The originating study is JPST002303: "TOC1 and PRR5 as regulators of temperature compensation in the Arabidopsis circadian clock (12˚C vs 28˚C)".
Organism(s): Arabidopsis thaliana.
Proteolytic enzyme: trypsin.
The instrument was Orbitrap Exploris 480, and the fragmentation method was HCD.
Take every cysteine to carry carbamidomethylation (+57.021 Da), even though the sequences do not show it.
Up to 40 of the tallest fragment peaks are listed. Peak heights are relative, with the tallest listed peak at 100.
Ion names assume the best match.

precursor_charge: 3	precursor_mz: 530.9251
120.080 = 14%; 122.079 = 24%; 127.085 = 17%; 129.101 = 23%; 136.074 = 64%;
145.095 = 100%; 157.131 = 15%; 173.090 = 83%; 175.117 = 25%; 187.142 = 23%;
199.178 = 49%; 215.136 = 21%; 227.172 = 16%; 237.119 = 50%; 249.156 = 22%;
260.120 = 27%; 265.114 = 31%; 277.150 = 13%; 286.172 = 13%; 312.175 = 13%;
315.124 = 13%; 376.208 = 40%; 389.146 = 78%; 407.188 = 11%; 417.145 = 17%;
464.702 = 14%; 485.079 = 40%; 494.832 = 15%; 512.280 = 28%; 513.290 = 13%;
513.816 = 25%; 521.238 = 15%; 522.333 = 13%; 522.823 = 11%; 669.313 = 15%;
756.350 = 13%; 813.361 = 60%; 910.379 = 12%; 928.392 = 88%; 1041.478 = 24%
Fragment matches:
175.117	y1 +R
312.175	y2 +H
669.313	y5 +GNW
756.350	y6 +S
813.361	y7 +G
407.188	y7++
928.392	y8 +D
464.702	y8++
1041.478	y9 +I
521.238	y9++
173.090	b2 +TA
286.172	b3 +L
910.379	y8-H2O
145.095	a2
187.142	internal LT-CO
215.136	internal LT
237.119	internal TY-CO
249.156	internal YI-CO
265.114	internal TY
277.150	internal YI
136.074	imm(Y)
ID: TALTYIDGSGNWHR (high, 99%)
Modifications: none | Formula: C70H103N21O22 | Explained intensity: 60% | Cleavages seen: 9 of 13 | Measured neutral mass: 1589.753 Da | Order not fixed by the main ion series: T1-A2, T4-Y5, G10-W12